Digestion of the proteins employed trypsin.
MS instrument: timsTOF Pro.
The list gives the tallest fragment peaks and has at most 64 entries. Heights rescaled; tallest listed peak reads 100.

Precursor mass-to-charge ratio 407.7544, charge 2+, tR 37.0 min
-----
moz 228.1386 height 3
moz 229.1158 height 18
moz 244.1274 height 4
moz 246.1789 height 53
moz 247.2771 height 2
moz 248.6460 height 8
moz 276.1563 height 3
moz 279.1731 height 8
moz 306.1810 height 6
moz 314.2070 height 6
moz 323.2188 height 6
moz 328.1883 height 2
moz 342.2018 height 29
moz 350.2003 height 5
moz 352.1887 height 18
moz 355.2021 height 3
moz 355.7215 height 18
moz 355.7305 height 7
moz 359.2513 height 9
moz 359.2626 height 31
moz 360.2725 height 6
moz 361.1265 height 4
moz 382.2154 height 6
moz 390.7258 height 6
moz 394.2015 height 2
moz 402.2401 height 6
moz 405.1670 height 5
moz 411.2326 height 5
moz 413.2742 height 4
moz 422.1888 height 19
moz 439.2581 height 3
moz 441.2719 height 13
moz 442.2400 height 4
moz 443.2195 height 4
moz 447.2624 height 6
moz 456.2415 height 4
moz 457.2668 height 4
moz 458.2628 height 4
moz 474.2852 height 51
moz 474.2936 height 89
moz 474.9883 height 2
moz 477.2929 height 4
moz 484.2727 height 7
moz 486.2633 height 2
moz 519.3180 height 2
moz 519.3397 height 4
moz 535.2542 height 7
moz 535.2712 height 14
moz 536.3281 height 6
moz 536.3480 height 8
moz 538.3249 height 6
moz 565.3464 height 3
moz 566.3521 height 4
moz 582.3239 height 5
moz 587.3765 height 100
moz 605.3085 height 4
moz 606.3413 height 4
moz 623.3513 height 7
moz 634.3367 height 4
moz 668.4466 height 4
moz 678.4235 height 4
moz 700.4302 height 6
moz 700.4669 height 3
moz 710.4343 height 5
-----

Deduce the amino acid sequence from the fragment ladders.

Charge 2+ and m/z 407.7544 put the neutral mass of the precursor at 813.494 Da.

y ions, from the C-terminus, starting at water plus a proton (19.018):
y2 246.1789: +227.1611 = maybe K + V; order not shown
y3 359.2626: +113.0837 = L/I
y4 474.2936: +115.0310 = D
y5 587.3765: +113.0829 = L/I
y6 700.4669: +113.0904 = L/I
Step from the final y ion to the whole peptide (MH+): 114.03 = N

From the N-terminus, the b series, with one proton (1.007) as its origin:
b2 228.1386: +227.1313 = maybe A + R, or L/I + N, or Q + V; order not shown
b4 456.2415: +228.1029 = maybe D + L/I, or E + V, or M + P, or N + N; order not shown
Last b -> MH+ - H2O (whole peptide): 340.25 = an unread stretch

So far the sequence reads NLLDL(227.1611 Da), with masses in place of the unread parts. Read L as L or I.

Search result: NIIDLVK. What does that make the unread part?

VK accounts for the 227.1611 gap (calc. 227.163).
Calculated mass 813.496 Da; observed 813.494 Da.

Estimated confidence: firm, 98%
Interpreted peaks: b2 228.1386; y2 246.1789; internal DLV 328.1883; internal IID 342.2018; y3 359.2626; internal IDLV 441.2719; b4 456.2415; y4-17 457.2668; y4 474.2936; y5 587.3765; y6 700.4669